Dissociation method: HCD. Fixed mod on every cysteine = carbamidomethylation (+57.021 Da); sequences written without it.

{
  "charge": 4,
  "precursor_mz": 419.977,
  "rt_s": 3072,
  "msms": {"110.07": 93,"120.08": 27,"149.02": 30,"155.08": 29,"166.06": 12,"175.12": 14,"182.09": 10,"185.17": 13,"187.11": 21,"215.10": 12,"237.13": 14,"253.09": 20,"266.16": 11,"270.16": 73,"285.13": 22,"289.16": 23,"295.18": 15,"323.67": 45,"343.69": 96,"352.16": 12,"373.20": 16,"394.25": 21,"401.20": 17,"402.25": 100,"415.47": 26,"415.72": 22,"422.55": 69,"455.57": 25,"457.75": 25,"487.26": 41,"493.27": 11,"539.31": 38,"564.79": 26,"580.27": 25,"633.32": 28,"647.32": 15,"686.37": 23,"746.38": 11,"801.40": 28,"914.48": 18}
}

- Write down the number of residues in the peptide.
  14 residues.

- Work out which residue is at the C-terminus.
  It is arginine (R).

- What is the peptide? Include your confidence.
  QALVHDVLDFHLNR
Confidence in the match: 99%
Could also be: nothing close

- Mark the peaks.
  imm(H) at 110.07; imm(F) at 120.08; y1 at 175.12; b2-18 at 182.09; int DV-28 at 187.11; int DV at 215.10; int VH at 237.13; int HD at 253.09; b5-18(2+) at 266.16; y4(2+) at 270.16; int FH at 285.13; y2 at 289.16; b3-18 at 295.18; b6-18(2+) at 323.67; y5(2+) at 343.69; int VHD at 352.16; b7-18(2+) at 373.20; b4-18 at 394.25; y6(2+) at 401.20; y3 at 402.25; p-18(4+) at 415.47; p-17(4+) at 415.72; y10(3+) at 422.55; y11(3+) at 455.57; y7(2+) at 457.75; b9-18(2+) at 487.26; y12(3+) at 493.27; y4 at 539.31; y9(2+) at 564.79; y10(2+) at 633.32; b6-17 at 647.32; y5 at 686.37; b7-17 at 746.38; y6 at 801.40; y7 at 914.48

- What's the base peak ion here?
  Peak at m/z 402.25, assigned y3: the last 3 residues (LNR), charge 1+.